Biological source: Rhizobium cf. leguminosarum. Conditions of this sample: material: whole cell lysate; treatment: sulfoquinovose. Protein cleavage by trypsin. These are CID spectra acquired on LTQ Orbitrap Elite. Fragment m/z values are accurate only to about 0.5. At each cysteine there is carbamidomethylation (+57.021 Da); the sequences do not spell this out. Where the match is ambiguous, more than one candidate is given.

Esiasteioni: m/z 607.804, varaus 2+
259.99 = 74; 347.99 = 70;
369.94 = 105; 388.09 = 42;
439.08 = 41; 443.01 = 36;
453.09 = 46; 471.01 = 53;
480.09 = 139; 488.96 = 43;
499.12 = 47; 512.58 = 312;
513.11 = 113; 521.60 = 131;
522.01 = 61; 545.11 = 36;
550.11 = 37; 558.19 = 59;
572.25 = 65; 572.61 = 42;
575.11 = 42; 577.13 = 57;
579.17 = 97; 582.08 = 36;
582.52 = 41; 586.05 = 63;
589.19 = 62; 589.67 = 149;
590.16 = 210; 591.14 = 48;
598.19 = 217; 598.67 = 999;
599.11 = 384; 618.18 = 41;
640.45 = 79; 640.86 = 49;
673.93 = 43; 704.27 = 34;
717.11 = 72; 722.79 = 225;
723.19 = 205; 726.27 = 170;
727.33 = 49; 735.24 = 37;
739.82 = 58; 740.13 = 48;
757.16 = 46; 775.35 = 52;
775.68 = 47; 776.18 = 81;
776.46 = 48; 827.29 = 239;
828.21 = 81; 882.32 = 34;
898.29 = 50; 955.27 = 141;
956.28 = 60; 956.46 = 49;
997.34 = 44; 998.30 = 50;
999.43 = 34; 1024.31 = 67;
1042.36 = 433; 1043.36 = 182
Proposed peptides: {"TASGATFVFDAK": "99%"}
Modified residues: none
Chemical formula: C55H83N13O18
Monoisotopic mass: 1213.5979 Da
Explained intensity: 53%
Bonds covered: 9 of 11
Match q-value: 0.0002
Source protein: Plasmid partitioning protein RepB (repB, A0A7Y2R102)
Location: 296-307
Order not fixed by the main ion series: T1-A2, A11-K12
Peaks accounted for:
b3: 259.99
b5-H2O: 369.94
b5: 388.09
b6-H2O: 471.01
y4: 480.09
y10-H2O²⁺: 512.58
y10²⁺: 521.60
y5: 579.17
prec-H2O²⁺: 598.67
b7-H2O: 618.18
y6: 726.27
y6 M+1: 727.33
b8: 735.24
y7: 827.29
y7 M+1: 828.21
b9: 882.32
y8: 898.29
y9: 955.27
y9 M+1: 956.28
b10: 997.34
y10-H2O: 1024.31
y10: 1042.36
y10 M+1: 1043.36